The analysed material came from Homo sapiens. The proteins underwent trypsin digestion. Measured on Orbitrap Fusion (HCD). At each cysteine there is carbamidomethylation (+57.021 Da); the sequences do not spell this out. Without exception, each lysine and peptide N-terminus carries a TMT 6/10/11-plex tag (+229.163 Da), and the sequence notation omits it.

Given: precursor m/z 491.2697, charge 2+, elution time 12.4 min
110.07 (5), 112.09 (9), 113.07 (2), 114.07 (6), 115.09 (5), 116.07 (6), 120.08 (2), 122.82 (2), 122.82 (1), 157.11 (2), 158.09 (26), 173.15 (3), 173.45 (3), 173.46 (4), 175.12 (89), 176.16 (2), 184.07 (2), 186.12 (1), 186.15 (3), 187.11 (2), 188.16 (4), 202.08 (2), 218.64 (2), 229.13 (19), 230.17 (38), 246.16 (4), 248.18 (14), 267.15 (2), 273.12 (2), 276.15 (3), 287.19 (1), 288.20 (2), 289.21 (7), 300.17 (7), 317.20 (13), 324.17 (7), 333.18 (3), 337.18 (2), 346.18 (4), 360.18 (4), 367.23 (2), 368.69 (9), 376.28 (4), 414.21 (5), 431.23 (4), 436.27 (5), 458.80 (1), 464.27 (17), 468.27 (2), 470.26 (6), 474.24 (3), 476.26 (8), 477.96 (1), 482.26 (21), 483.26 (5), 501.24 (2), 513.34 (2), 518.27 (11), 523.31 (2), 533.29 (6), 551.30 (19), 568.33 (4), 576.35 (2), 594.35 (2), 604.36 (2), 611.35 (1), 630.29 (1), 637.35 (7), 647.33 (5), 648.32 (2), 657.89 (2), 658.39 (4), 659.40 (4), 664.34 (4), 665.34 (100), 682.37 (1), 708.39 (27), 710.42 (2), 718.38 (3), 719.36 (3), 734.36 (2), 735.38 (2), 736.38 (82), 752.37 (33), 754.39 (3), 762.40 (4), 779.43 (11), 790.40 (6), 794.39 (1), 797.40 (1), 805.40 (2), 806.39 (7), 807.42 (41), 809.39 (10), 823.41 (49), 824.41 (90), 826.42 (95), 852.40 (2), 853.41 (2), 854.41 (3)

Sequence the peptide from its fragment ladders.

The precursor has m/z 491.2697 and charge 2+, which gives a neutral mass of 980.525 Da.

y ions read from the C-terminal end; the starting point is water plus a proton (19.018):
y1 175.12: +156.10 = R
y2 246.16: +71.04 = A
y4 431.23: +185.07 = a gap consistent with A + N, or G + Q
y5 518.27: +87.04 = S
MH+ exceeds the last y ion by 463.26, corresponding to a gap consistent with A + Y, or F + S, or H + P, after taking off the terminal +229.16

b ladder as read from the N-terminus, with a proton (1.007) as the base:
b1 317.20: +316.19 = S with the terminal +229.16
b2 464.27: +147.07 = F
b3 551.30: +87.03 = S
b4 665.34: +114.04 = N
b5 736.38: +71.04 = A
b6 807.42: +71.04 = A
From the last b ion to the whole peptide (MH+, less water): 156.10 = R

SFSNAAR is the matched peptide, and its calculated mass is 980.524 Da.

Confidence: secure, 99%
Annotated peaks: 665.34 b4, 175.12 y1, 736.38 b5, 807.42 b6, 230.17 tag ion, 708.39 a5, 158.09 y1-NH3, 482.26 prec-H2O^2, 229.13 y2-NH3, 551.30 b3, 464.27 b2, 317.20 b1, 518.27 y5, 779.43 a6, 112.09 R-NH3 immonium, 637.35 a4, 300.17 y3-NH3, 289.21 a1, 533.29 b3-H2O, 790.40 b6-NH3, 436.27 a2, 647.33 b4-H2O, 414.21 y4-NH3, 246.16 y2, 431.23 y4, 718.38 b5-H2O, 719.36 b5-NH3, 333.18 y6^2, 157.11 y1-H2O, 202.08 internal-SN, 184.07 internal-SN-H2O, 648.32 b4-NH3, 120.08 F immonium, 523.31 a3, 501.24 y5-NH3, 273.12 internal-SNA